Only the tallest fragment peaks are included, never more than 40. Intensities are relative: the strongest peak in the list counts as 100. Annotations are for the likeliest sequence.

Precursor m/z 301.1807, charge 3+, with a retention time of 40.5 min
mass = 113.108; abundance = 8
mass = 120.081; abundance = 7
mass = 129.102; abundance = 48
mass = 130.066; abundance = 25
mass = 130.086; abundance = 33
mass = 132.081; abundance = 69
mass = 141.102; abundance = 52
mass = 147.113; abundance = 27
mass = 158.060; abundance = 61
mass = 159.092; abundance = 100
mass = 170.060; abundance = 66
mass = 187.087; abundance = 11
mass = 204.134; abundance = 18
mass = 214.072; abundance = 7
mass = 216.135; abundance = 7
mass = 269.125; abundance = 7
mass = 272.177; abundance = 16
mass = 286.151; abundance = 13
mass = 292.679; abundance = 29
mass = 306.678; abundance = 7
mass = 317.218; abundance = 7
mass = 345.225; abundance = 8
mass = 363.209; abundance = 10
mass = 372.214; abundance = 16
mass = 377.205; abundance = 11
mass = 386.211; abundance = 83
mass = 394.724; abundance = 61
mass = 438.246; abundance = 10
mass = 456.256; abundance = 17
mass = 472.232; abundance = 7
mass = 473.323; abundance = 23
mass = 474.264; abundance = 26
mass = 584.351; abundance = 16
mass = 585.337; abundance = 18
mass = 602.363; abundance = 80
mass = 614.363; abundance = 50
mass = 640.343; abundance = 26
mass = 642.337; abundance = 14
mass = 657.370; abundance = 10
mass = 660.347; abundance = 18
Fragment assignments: 147.113 y1, 204.134 y2, 317.218 y3, 473.323 y4, 602.363 y5, 394.724 y6²⁺, 129.102 y1-H2O, 130.086 y1-NH3, 584.351 y5-H2O, 585.337 y5-NH3, 292.679 y5-H2O²⁺, 386.211 y6-NH3²⁺, 272.177 a2, 286.151 internal-ER, 456.256 internal-ERLG, 472.232 internal-WER, 159.092 immonium W
Proposed peptide: LWERLGK (prob. 0.99)
Modifications: none | Precursor error: +2.4 ppm | Share of listed intensity explained: 53% | Bond coverage: 6 of 6 | From protein: ATP-dependent RNA helicase DDX1 (Ddx1, Q91VR5) | Species: Mus musculus | Precursor neutral mass: 900.520 Da | Order not fixed by the main ion series: none

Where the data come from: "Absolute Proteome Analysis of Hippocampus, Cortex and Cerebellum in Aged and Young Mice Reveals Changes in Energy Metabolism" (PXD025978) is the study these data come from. Species of origin: Mus musculus. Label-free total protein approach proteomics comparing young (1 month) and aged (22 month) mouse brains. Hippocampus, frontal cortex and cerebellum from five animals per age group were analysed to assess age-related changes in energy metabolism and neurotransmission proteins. The sample: strain: C57BL/10J; extract: SDS lysate, MED FASP LysC and trypsin digest. The peptides result from digestion with trypsin. Acquisition: HCD on Q Exactive HF.